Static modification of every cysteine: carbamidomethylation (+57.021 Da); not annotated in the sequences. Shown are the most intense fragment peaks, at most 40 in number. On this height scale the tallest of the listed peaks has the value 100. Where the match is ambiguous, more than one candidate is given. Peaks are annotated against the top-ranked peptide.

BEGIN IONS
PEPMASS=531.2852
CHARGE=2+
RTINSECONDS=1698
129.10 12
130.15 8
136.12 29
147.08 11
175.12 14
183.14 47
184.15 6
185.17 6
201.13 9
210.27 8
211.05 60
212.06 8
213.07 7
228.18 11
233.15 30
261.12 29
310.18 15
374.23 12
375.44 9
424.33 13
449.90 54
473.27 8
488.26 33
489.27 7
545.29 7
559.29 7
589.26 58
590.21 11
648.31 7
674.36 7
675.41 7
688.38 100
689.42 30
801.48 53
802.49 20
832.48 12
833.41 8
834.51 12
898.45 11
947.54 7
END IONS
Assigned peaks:
175.12	y1
233.15	a2
261.12	b2
374.23	b3
449.90	y8(2+)
473.27	b4
488.26	y4
489.27	y4 13C
589.26	y5
590.21	y5 13C
688.38	y6
689.42	y6 13C
801.48	y7
802.49	y7 13C
898.45	y8
Candidates: {"YPIVTPSQ(deam)R": 0.95}
Modified residues: deamidation on Q8 | Matched intensity: 59% | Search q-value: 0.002 | Protein's organism: Homo sapiens | Observed mass: 1060.556 Da | Stretches of unproven order: P6-Q8

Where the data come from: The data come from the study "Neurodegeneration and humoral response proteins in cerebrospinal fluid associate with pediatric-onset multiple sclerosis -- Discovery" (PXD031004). Biological source: Homo sapiens. Sample details: material: cerebrospinal fluid; time: first demyelinating attack. Digestion protease: trypsin. Instrument of acquisition: Orbitrap Fusion. MS2 resolution: low (0.5 m/z tolerance).